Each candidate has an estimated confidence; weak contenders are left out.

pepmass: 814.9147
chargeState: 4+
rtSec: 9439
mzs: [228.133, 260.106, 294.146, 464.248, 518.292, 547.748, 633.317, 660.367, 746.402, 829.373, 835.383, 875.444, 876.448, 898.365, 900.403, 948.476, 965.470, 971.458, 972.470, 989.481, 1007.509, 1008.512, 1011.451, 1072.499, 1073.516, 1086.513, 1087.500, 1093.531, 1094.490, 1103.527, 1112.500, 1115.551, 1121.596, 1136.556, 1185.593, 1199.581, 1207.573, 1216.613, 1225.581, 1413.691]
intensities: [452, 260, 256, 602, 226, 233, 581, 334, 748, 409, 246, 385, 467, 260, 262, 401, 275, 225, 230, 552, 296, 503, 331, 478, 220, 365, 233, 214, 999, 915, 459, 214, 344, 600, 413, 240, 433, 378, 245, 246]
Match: VEHTPDGVLWLDTQVVLAM(ox)PYDTPVPGYK, 60%; none of these, 40%
Fragment ions: 464.248 is y4 | 660.367 is y6 | 835.383 is b8 | 876.448 is y8 | 948.476 is b9 | 1136.556 is y10

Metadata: This one is from Mus musculus. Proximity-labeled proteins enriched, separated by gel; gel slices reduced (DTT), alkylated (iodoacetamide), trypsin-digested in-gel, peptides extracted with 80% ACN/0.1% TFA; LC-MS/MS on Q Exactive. Sample details: treatment: proximity labeling with Lamp1 bait. The proteins underwent trypsin digestion. Spectra were acquired by HCD fragmentation; the instrument was Q Exactive.